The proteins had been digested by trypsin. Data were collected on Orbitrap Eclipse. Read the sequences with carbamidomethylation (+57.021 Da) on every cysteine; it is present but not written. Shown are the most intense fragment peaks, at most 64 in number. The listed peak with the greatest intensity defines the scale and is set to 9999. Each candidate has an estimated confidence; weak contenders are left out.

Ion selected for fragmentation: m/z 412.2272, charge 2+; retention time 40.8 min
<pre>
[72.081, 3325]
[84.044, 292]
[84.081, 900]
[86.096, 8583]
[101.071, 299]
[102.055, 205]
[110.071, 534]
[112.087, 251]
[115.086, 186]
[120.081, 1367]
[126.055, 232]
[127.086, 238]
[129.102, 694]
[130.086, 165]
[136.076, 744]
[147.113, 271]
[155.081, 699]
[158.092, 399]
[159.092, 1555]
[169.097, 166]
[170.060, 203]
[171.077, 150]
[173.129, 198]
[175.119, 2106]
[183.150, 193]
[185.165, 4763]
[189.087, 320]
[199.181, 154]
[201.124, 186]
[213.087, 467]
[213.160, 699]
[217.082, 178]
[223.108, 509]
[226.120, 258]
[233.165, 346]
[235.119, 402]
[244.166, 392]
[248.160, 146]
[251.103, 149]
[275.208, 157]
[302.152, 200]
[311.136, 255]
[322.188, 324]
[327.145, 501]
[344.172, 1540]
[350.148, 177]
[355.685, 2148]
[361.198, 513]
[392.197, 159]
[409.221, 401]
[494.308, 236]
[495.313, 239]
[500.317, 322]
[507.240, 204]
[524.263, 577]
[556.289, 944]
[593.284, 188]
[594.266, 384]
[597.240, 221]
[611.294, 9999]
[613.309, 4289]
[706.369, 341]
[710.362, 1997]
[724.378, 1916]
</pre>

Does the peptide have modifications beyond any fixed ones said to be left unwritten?
No modifications to list.

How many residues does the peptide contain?
Residue count: 7.

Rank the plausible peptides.
  IPGFYAR (confidence 0.98)

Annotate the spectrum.
86.096 is immonium L/I | 112.087 is immonium R-NH3 | 120.081 is immonium F | 136.076 is immonium Y | 158.092 is y1-NH3 | 175.119 is y1 | 183.150 is a2 | 302.152 is PGF internal | 355.685 is y6²⁺ | 392.197 is y3-NH3 | 409.221 is y3 | 556.289 is y4 | 613.309 is y5 | 710.362 is y6

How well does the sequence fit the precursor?
Referenced to the computed m/z of 412.2267, the error is +1.2 ppm.

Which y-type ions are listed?
y1, y3, y4, y5 and y6.

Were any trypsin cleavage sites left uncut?
There are none.